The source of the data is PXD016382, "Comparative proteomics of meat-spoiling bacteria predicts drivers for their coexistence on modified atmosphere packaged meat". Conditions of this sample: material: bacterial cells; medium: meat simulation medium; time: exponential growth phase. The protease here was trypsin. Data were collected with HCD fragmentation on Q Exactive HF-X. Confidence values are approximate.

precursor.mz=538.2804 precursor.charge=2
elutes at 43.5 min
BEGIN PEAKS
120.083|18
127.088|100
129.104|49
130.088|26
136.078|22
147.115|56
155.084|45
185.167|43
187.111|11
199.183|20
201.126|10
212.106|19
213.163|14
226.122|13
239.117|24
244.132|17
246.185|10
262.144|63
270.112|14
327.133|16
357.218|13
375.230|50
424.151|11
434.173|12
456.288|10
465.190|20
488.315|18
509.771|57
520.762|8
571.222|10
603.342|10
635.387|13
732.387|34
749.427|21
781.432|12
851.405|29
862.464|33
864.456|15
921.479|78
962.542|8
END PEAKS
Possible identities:
- GPGDNFIIDK (99%)
Share of listed intensity explained: 68%
Bonds covered: 9 of 9
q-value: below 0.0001
Measured neutral mass: 1074.546 Da
Residues the ladder does not order: none
What each peak is: 147.12 -> y1, 262.14 -> y2, 375.23 -> y3, 488.32 -> y4, 635.39 -> y5, 749.43 -> y6, 864.46 -> y7, 921.48 -> y8, 509.77 -> y9²⁺, 155.08 -> b2, 212.11 -> b3, 327.13 -> b4, 129.10 -> y1-H2O, 130.09 -> y1-NH3, 244.13 -> y2-H2O, 357.22 -> y3-H2O, 424.15 -> b5-NH3, 571.22 -> b6-NH3, 127.09 -> a2, 270.11 -> int(PGD), 434.17 -> int(GDNF), 120.08 -> F immonium
Probably mixed in: VDKLPNNVEEDLVK [z=3] - 246.19 -> y2, 456.29 -> b4, 603.34 -> y5, 732.39 -> y6, 781.43 -> b7